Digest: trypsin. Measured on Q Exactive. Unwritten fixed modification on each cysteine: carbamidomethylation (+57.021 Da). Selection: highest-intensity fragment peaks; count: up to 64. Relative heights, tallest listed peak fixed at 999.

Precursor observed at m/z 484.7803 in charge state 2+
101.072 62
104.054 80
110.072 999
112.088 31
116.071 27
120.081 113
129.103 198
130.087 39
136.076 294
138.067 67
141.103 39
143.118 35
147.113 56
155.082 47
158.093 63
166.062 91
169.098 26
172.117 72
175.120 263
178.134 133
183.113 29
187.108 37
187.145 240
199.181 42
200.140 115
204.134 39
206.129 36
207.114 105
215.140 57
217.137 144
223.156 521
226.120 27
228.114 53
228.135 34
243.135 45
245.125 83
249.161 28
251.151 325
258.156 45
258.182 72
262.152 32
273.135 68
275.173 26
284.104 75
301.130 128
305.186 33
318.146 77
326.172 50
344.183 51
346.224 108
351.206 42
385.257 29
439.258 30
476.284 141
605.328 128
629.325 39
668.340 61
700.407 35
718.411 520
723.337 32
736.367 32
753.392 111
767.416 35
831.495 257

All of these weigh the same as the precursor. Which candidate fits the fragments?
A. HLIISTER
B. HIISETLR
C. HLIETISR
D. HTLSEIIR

Answer: C

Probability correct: 0.99
Peak annotations:
ion	m/z
H immonium	110.07
a2	223.16
y6	718.41
b2	251.15
y1	175.12
y7	831.50
internal-TI-28	187.15
y4	476.28
y5	605.33
b3-18	346.22
y2-17	245.13
y1-17	158.09
internal-TI	215.14
internal-IET	344.18
internal-IET-18	326.17
internal-IE	243.14
y6-18	700.41
y2	262.15
R-17 immonium	112.09